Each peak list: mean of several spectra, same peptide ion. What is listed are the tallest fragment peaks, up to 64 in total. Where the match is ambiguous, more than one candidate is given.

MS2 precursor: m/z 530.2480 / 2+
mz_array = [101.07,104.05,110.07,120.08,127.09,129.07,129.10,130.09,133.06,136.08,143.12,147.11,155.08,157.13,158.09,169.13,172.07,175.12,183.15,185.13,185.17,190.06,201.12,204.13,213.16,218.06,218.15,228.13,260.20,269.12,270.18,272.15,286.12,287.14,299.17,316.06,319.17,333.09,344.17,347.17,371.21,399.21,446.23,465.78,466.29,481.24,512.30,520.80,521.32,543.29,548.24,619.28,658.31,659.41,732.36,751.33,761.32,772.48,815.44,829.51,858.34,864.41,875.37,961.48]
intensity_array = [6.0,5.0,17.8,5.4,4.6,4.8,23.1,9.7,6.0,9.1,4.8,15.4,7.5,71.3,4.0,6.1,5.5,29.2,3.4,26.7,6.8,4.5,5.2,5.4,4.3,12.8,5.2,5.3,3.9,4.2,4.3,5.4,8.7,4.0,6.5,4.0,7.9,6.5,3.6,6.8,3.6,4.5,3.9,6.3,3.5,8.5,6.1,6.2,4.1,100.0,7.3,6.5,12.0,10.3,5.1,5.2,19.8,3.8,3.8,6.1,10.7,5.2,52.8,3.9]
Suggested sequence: ALNCDPVGDR (confidence 99%)
Monoisotopic mass: 1058.4815 Da
Matched intensity: 54%
Fragment annotation:
157.13  a2
158.09  y1-NH3
175.12  y1
185.13  b2
190.06  internal NC-CO
218.06  internal NC
228.13  internal LN
272.15  y5++
299.17  b3
333.09  internal NCD
347.17  y3
446.23  y4
543.29  y5
761.32  y7
858.34  y8-NH3
875.37  y8

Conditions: Sample from Escherichia coli. Method used for fragmentation: HCD.